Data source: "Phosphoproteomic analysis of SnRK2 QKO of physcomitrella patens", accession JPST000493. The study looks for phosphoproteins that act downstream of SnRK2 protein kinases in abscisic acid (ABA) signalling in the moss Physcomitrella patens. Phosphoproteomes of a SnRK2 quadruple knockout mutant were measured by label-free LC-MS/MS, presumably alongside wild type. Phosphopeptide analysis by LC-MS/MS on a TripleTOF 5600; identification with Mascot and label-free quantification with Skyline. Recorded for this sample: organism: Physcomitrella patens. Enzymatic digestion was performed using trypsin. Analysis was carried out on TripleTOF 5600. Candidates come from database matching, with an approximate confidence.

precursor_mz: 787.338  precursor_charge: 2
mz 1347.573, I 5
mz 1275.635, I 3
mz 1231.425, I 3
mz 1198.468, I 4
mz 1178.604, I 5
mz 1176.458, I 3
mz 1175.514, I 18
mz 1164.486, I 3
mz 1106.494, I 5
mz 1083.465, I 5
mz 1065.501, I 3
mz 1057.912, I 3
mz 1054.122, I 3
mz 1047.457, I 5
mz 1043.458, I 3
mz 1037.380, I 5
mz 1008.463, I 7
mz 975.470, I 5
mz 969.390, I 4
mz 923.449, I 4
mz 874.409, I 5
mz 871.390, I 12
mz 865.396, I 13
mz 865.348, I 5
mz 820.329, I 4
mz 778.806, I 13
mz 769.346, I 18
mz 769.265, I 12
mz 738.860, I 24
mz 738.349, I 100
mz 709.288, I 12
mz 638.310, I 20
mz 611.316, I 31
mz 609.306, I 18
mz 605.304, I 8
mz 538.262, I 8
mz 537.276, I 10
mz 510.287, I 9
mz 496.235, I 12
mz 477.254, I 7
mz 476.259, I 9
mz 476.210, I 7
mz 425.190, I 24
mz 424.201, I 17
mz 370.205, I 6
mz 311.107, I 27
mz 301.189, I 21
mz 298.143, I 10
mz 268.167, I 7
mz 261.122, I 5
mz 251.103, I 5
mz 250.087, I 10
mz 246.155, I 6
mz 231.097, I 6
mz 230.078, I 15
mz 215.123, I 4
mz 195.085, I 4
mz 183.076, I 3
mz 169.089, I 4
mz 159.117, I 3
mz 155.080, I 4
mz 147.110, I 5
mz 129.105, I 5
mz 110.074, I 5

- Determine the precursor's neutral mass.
  It is 1572.661 Da, since (m/z − 1.00728) × 2 gives that value.

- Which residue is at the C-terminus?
  That is lysine (K).

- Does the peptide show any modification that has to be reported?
  Yep: acetylation on the N-terminus and phosphorylation on S12.

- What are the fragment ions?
  147.11 (y1 +K), 301.19 (y3 +PG), 709.29 (y7), 969.39 (y9 +ME), 298.14 (b3 +[Acetyl]-SAP), 605.30 (b6 +LGH), 865.40 (b8 +ME), 1106.49 (b11 +PSG), 370.21 (y4-98), 611.32 (y7-98), 820.33 (y8-18), 871.39 (y9-98), 1008.46 (y10-98), 1275.64 (y13-98), 638.31 (y13-98(2+)), 183.08 (b2-18), 1175.51 (b12-98), 738.35 (parent-98(2+)), 268.17 (internal PLG), 110.07 (Imm-H)

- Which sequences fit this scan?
  [Acetyl]-SAPLGHMEPSGS[Phospho]PGK, 98%

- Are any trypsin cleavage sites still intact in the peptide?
  None present.

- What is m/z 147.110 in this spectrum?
  m/z 147.110 is identified as y1, representing the last residue (K), charge 1+.